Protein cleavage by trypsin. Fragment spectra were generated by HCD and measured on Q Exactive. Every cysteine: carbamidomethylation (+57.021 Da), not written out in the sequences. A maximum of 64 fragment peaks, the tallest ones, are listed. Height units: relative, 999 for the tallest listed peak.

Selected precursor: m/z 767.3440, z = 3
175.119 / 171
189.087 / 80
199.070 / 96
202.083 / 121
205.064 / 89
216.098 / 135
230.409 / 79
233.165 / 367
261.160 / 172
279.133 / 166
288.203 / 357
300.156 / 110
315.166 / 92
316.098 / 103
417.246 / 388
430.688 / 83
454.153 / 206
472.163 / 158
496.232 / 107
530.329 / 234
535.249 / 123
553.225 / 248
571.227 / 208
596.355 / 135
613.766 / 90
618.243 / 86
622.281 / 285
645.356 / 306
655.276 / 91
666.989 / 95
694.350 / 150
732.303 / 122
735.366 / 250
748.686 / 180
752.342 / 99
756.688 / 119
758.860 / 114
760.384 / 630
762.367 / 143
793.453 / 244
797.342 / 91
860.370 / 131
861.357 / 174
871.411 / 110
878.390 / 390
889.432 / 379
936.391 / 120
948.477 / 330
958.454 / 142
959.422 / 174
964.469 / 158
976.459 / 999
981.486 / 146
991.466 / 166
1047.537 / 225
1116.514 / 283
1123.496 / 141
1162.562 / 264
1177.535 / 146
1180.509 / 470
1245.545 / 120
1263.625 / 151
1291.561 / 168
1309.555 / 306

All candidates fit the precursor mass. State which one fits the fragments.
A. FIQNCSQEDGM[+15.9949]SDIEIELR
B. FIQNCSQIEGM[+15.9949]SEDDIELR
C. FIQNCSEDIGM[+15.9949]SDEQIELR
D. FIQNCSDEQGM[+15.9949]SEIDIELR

It is B, FIQNCSQIEGM[+15.9949]SEDDIELR.

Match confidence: confident
Peaks accounted for:
  175.119 y1
  205.064 internal GM[+15.9949]
  216.098 internal SQ
  233.165 a2
  261.160 b2
  288.203 y2
  300.156 internal IEG
  417.246 y3
  530.329 y4
  645.356 y5
  655.276 y11++
  760.384 y6
  860.370 b7-H2O
  861.357 b7-NH3
  871.411 y7-H2O
  878.390 b7
  889.432 y7
  958.454 y8-H2O
  959.422 y8-NH3
  976.459 y8
  991.466 b8
  1116.514 y10-CH4SO
  1123.496 y9
  1177.535 b10
  1180.509 y10
  1291.561 y11-H2O
  1309.555 y11